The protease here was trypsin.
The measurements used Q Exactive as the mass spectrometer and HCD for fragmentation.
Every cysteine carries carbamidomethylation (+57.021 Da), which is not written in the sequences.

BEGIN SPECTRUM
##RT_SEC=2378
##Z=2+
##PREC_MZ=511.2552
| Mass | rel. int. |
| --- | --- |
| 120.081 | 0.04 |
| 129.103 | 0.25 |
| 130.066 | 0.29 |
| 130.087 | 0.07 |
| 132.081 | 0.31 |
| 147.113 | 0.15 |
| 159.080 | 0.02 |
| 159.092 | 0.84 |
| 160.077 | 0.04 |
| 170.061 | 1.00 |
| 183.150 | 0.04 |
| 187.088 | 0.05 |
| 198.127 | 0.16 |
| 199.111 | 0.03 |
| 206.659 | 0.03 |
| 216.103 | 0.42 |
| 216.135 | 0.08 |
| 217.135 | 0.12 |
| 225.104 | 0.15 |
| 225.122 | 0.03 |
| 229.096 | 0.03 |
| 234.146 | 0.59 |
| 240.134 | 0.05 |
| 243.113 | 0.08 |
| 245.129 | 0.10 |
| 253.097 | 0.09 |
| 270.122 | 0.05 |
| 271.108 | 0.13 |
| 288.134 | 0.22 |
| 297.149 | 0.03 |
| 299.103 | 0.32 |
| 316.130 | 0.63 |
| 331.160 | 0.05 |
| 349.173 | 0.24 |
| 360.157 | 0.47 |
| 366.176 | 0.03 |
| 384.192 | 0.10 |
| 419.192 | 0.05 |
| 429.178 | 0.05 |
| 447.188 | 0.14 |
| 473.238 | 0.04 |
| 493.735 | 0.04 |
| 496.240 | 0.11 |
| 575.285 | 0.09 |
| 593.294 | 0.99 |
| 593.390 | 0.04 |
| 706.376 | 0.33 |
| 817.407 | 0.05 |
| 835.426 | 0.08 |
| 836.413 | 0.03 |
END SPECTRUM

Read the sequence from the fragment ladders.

Since the precursor at m/z 511.2552 has charge 2+, its neutral mass is 1020.496 Da.

In the y series, reading runs from the C-terminus and begins at water plus a proton (19.018):
y1 147.113: +128.095 = K
y2 234.146: +87.033 = S
y3 349.173: +115.027 = D
y4 496.240: +147.067 = F
y5 593.294: +97.054 = P
y6 706.376: +113.082 = L/I
y7 835.426: +129.050 = E
From the last y ion to the intact peptide (MH+): 186.08 = W

WEIPFDSK, calculated mass 1020.492 Da, is the peptide that was matched. These steps cannot tell L from I.

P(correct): 99%
Matched peaks: 120.08 is immonium F, 129.10 is y1-H2O, 130.09 is y1-NH3, 147.11 is y1, 159.09 is immonium W, 216.14 is y2-H2O, 217.14 is PF-CO internal, 234.15 is y2, 245.13 is PF internal, 288.13 is a2, 297.15 is y5^2, 316.13 is b2, 331.16 is y3-H2O, 349.17 is y3, 360.16 is PFD internal, 447.19 is PFDS internal, 473.24 is IPFD internal, 496.24 is y4, 575.29 is y5-H2O, 593.29 is y5, 706.38 is y6, 817.41 is y7-H2O, 835.43 is y7